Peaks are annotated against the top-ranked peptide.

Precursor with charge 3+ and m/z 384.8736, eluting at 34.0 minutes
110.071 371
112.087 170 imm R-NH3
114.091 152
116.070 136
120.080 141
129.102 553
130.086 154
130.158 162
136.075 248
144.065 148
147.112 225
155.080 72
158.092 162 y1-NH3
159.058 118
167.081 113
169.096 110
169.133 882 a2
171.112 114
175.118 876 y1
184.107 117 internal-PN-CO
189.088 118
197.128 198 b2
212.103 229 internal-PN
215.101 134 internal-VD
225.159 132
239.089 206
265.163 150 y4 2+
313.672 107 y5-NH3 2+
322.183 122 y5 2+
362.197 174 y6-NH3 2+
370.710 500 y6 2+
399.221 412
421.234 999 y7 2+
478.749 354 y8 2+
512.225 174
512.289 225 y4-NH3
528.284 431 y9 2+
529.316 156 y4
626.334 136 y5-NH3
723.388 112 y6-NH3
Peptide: PVDTPNPTRR
Reliability: firm, 99%
Modifications: none | Matched intensity: 62% | Bond coverage: 7 of 9 | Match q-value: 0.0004 | Protein: Antileukoproteinase (SLPI, P03973) | Taxon: Homo sapiens | Observed mass: 1151.599 Da

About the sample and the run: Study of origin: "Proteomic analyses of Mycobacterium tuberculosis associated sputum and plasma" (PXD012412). Species listed for the study: Mycobacterium tuberculosis and Homo sapiens. Sample details: extract: FASP tryptic digest. Proteins were proteolysed with trypsin. Spectra from Q Exactive, fragmentation method HCD.